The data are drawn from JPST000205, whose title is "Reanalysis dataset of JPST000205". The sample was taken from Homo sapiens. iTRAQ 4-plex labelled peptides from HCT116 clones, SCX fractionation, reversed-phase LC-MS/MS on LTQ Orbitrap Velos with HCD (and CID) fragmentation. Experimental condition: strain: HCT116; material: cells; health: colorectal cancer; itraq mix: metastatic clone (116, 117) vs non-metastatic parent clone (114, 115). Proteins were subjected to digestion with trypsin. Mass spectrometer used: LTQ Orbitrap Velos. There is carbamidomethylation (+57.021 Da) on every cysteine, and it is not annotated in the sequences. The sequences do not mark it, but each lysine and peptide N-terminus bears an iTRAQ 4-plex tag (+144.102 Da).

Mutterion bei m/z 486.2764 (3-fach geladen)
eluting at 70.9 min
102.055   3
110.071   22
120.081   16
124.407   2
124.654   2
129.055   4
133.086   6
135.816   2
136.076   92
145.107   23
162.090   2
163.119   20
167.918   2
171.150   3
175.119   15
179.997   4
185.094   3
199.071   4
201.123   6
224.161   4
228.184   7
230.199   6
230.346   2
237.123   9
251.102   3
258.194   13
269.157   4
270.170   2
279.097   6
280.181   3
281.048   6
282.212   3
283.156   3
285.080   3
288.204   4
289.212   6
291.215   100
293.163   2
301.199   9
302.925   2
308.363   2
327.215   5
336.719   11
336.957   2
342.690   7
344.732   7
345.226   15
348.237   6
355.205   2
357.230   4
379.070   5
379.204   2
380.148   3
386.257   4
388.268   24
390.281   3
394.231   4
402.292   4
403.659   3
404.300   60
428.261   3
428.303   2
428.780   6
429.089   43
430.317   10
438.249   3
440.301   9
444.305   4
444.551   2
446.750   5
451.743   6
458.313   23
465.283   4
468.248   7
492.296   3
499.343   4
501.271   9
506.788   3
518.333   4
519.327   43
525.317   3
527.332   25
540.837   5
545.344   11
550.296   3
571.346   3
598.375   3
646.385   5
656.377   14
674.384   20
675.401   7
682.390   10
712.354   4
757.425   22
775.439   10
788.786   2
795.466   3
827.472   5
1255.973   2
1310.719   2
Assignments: {"y1": 291.215, "y2": 404.300, "y3": 519.327, "y4": 682.390, "b1": 258.194, "b2": 345.226, "b3": 458.313, "b4": 545.344, "b5": 674.384, "b6": 775.439, "b2-H2O": 327.215, "b3-H2O": 440.301, "b4-H2O": 527.332, "b5-H2O": 656.377, "b6-H2O": 757.425, "a1": 230.199, "a3": 430.317, "a5": 646.385, "int. SI": 201.123, "int. YD-CO": 251.102, "int. YD": 279.097, "int. TYD": 380.148, "immonium E": 102.055, "immonium Y": 136.076, "whole tag": 145.107}
Best hit: LSISETYDLK
Confidence: 99%
Calculated monoisotopic mass: 1455.8064 Da; Error: +0.6 ppm; Explained intensity: 56%; Cleavages seen: 9 of 9; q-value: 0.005; Measured neutral mass: 1455.807 Da